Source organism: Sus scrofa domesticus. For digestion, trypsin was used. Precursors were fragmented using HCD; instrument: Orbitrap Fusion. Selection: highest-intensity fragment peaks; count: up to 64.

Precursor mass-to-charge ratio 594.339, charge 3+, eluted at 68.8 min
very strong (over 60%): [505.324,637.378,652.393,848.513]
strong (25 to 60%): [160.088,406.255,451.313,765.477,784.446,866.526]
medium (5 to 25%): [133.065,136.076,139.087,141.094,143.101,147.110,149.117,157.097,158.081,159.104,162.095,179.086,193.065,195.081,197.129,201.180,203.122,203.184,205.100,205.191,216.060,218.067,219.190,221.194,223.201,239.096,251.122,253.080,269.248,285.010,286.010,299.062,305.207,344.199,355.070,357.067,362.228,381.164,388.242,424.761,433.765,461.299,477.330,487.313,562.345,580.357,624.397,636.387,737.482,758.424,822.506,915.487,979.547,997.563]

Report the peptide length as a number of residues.
It has 10 residues.

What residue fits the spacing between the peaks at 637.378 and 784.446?
Between the peaks lies a gap of 147.068, matching phenylalanine (F), for which the residue mass is 147.068.

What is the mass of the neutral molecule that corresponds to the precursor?
Applying (m/z − 1.00728) × 3 yields 1779.995 Da.

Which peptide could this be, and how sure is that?
1) (itraq8)-TVFLTMFGEK(itraq8) | 0.99

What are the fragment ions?
* 652.393 = b3
* 505.324 = b2
* 637.378 = y3
* 848.513 = b5-18
* 451.313 = y1
* 765.477 = b4
* 406.255 = b1
* 784.446 = y4
* 866.526 = b5
* 487.313 = b2-18
* 624.397 = a3
* 580.357 = y2
* 477.330 = a2
* 915.487 = y5
* 979.547 = b6-18
* 737.482 = a4
* 562.345 = y2-18
* 997.563 = b6

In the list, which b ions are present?
b1, b2, b3, b4, b5 and b6.

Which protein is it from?
Myosin light chain 11 (MYL11, A0A5G2RLS9), residues 121 to 130; it is shared, with other genes numbering 5.